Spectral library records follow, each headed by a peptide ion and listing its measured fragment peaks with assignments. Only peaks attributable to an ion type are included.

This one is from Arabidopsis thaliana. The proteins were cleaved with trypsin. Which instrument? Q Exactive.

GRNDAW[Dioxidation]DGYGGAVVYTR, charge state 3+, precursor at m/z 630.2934
• 439.2400 — 0.207 "y3"
• 443.1980 — 0.116 "b4"
• 514.2432 — 0.223 "b5"
• 538.3010 — 0.374 "y4"
• 637.3701 — 0.261 "y5"
• 708.4076 — 0.096 "y6"
• 714.3017 — 0.060 "b6-18"
• 732.3134 — 0.210 "b6"
• 765.4312 — 0.244 "y7"
• 822.4547 — 1.000 "y8"
• 829.3358 — 0.054 "b7-18"
• 847.3434 — 0.040 "b7"
• 886.3481 — 0.075 "b8-18"
• 904.3546 — 0.282 "b8"
• 985.5227 — 0.107 "y9"
• 1042.5447 — 0.074 "y10"
• 1157.5626 — 0.143 "y11"
Probability correct: 90%